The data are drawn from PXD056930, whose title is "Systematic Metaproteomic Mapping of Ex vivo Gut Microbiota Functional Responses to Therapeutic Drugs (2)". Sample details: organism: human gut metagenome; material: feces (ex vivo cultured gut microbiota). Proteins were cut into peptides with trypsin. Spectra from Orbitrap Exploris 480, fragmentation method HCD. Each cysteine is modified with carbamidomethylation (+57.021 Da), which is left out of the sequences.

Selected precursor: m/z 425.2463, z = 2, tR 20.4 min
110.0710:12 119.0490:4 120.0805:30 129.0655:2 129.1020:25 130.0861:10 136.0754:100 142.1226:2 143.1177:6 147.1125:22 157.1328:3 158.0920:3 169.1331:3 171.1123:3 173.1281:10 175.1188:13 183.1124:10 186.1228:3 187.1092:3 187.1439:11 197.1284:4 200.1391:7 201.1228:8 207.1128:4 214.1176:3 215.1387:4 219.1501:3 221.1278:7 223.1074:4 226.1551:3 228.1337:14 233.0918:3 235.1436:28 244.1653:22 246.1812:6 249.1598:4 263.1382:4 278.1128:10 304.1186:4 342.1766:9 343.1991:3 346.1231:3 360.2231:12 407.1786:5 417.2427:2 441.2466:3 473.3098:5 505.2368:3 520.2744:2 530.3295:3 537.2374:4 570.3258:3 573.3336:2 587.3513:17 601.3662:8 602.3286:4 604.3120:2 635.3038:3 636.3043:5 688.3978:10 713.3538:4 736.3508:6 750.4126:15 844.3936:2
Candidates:
- VYNINVK (prob. 0.99)
PTMs: none | Molecular formula: C39H64N10O11 | Calculated mass: 848.4756 Da | Share of listed intensity explained: 55% | Cleavages seen: 6 of 6
Interpreted peaks: 136.0754 -> imm. Y; 235.1436 -> a2; 129.1020 -> y1-H2O; 147.1125 -> y1; 587.3513 -> y5; 750.4126 -> y6; 228.1337 -> int(NI); 360.2231 -> y3; 130.0861 -> y1-NH3; 278.1128 -> int(YN); 342.1766 -> int(NIN); 200.1391 -> int(NI-CO); 246.1812 -> y2; 473.3098 -> y4; 263.1382 -> b2; 343.1991 -> y3-NH3; 186.1228 -> int(NV-CO); 505.2368 -> int(YNIN); 570.3258 -> y5-NH3; 441.2466 -> int(NINV); 214.1176 -> int(NV); 604.3120 -> b5